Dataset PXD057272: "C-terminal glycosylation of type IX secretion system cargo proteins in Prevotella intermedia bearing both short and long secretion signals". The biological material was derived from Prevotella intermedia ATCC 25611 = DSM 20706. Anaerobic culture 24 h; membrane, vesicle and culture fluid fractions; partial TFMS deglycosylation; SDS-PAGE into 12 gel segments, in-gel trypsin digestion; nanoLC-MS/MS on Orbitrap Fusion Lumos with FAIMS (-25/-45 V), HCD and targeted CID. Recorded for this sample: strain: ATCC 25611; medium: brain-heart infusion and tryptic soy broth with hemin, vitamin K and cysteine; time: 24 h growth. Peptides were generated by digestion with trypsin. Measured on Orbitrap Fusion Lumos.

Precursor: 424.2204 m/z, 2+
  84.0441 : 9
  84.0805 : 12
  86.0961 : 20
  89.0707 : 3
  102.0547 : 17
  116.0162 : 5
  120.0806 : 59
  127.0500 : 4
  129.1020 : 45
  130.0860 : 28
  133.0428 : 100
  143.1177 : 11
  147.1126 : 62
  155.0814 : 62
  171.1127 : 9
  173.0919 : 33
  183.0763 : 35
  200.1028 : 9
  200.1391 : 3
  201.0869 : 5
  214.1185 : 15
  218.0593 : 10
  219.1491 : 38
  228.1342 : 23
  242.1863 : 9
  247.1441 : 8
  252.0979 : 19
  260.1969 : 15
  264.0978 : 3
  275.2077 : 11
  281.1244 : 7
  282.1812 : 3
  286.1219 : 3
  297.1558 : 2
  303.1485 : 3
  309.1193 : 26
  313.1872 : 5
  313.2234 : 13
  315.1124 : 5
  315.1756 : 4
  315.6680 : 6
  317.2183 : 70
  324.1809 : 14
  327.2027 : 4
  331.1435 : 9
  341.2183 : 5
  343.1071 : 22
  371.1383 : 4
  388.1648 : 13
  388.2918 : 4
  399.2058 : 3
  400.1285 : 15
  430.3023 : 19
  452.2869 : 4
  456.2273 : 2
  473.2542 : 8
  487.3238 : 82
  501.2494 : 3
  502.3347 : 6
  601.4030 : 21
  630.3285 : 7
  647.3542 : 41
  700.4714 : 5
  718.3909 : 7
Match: EAC[Carbamidomethyl]GLGLK, confident, 99%
Mods: carbamidomethylation on C3
Precursor error: -0.8 ppm
Share of listed intensity explained: 67%
Bonds covered: 7 of 7
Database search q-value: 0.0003
Protein's organism: Prevotella intermedia
Explained peaks: 84.0441 is imm E-H2O, 84.0805 is imm K-NH3, 86.0961 is imm L/I, 102.0547 is a(1), 129.1020 is y(1)-H2O, 130.0860 is y(1)-NH3, 133.0428 is imm C(cam), 143.1177 is int GL-CO, 147.1126 is y(1), 171.1127 is int GL, 173.0919 is a(2), 183.0763 is b(2)-H2O, 201.0869 is b(2), 218.0593 is int C[Carbamidomethyl]G, 228.1342 is int GLG, 242.1863 is y(2)-H2O, 260.1969 is y(2), 315.6680 is y(6)-NH3²⁺, 317.2183 is y(3), 324.1809 is y(6)²⁺, 331.1435 is int C[Carbamidomethyl]GL, 341.2183 is int GLGL, 343.1071 is b(3)-H2O, 388.1648 is int C[Carbamidomethyl]GLG, 400.1285 is b(4)-H2O, 430.3023 is y(4), 487.3238 is y(5), 630.3285 is y(6)-NH3, 647.3542 is y(6), 718.3909 is y(7)